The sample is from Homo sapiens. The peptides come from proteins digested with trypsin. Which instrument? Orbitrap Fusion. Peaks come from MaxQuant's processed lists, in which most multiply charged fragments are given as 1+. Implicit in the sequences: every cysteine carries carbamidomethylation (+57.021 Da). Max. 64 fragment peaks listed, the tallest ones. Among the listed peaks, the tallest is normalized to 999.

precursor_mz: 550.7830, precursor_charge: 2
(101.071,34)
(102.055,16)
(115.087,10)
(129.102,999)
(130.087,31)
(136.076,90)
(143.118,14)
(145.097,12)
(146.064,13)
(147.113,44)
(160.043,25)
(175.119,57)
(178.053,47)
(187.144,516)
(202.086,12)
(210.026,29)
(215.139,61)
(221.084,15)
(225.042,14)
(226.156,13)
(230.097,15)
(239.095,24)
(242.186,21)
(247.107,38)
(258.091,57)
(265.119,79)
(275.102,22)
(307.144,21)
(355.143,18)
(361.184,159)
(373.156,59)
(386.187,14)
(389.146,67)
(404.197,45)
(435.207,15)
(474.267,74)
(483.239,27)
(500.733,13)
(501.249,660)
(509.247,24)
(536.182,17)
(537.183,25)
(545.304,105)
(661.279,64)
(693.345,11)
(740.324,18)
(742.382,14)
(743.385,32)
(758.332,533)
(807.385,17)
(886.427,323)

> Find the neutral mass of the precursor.
From (m/z − 1.00728) × 2 we get 1099.551 Da.

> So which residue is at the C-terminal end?
The residue is lysine (K).

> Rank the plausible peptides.
TIKPCPPCK, probability 99%

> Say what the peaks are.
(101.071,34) n/a
(102.055,16) n/a
(115.087,10) n/a
(129.102,999) y1-H2O
(130.087,31) y1-NH3
(136.076,90) n/a
(143.118,14) n/a
(145.097,12) n/a
(146.064,13) n/a
(147.113,44) y1
(160.043,25) n/a
(175.119,57) n/a
(178.053,47) n/a
(187.144,516) a2
(202.086,12) n/a
(210.026,29) n/a
(215.139,61) b2
(221.084,15) n/a
(225.042,14) n/a
(226.156,13) internal KP
(230.097,15) internal PC-CO
(239.095,24) n/a
(242.186,21) internal IK
(247.107,38) n/a
(258.091,57) internal PC
(265.119,79) n/a
(275.102,22) n/a
(307.144,21) y2
(355.143,18) internal PCP
(361.184,159) n/a
(373.156,59) n/a
(386.187,14) y3-H2O
(389.146,67) n/a
(404.197,45) y3
(435.207,15) y7-NH3++
(474.267,74) n/a
(483.239,27) y4-H2O
(500.733,13) n/a
(501.249,660) y4
(509.247,24) n/a
(536.182,17) n/a
(537.183,25) n/a
(545.304,105) n/a
(661.279,64) y5
(693.345,11) n/a
(740.324,18) n/a
(742.382,14) n/a
(743.385,32) n/a
(758.332,533) y6
(807.385,17) n/a
(886.427,323) y7

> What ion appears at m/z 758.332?
What appears at m/z 758.332 is y6, namely the last 6 residues (PCPPCK), charge 1+.

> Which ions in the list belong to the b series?
b2.

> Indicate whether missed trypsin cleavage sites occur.
Missed sites: 0.